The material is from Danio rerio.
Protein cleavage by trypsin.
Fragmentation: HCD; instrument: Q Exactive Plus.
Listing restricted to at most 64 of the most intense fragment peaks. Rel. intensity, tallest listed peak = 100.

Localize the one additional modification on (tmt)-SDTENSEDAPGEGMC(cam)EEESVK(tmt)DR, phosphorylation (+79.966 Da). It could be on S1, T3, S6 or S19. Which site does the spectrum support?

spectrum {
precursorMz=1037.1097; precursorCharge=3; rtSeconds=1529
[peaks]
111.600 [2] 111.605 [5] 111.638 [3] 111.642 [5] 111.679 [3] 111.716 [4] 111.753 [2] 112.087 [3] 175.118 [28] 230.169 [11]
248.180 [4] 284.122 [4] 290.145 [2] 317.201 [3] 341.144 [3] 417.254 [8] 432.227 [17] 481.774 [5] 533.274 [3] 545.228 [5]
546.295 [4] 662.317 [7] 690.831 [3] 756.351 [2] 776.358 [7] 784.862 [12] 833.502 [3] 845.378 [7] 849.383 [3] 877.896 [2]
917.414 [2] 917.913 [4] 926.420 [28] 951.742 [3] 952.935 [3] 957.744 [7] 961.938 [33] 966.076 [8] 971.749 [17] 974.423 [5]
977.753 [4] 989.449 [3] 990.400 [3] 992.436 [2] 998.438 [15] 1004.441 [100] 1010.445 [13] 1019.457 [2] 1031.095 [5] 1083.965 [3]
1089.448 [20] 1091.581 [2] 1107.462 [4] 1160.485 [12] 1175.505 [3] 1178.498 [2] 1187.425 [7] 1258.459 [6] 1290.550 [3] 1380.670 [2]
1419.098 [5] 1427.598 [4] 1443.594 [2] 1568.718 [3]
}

The site is S6: (tmt)-SDTENS(ph)EDAPGEGMC(cam)EEESVK(tmt)DR. A modification at S6 accounts for b3 at 533.274 and b4 at 662.317, whereas one at T3 does not. b2 at 432.227, b3 at 533.274 and b4 at 662.317 can be explained by S6 but not by S1. The site that agrees with y11++ at 784.862, y14++ at 926.420 and y15++ at 961.938 is S6 and not S19.

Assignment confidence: 99%
Ions assigned: 175.12 (y1) | 290.15 (y2) | 833.50 (y5) | 417.25 (y5++) | 481.77 (y6++) | 1091.58 (y7) | 546.30 (y7++) | 690.83 (y9++) | 756.35 (y10++) | 1568.72 (y11) | 784.86 (y11++) | 849.38 (y12++) | 877.90 (y13++) | 926.42 (y14++) | 961.94 (y15++) | 1019.46 (y16++) | 1083.97 (y17++) | 317.20 (b1) | 432.23 (b2) | 533.27 (b3) | 662.32 (b4) | 776.36 (b5) | 1187.43 (b8) | 1258.46 (b9) | 917.41 (y14-H2O++) | 917.91 (y14-NH3++) | 952.94 (y15-H2O++) | 1010.45 (y16-H2O++) | 1175.51 (y19-H3PO4++) | 1290.55 (y21-H3PO4++) | 845.38 (b6-H3PO4) | 974.42 (b7-H3PO4) | 1089.45 (b8-H3PO4) | 1160.49 (b9-H3PO4) | 1443.59 (b12-H3PO4) | 1419.10 (b22-H3PO4++) | 1004.44 (parent-H3PO4+++) | 1031.10 (parent-H2O+++) | 284.12 (internal DAP) | 341.14 (internal DAPG) | 112.09 (immonium R-NH3) | 230.17 (cleaved tag)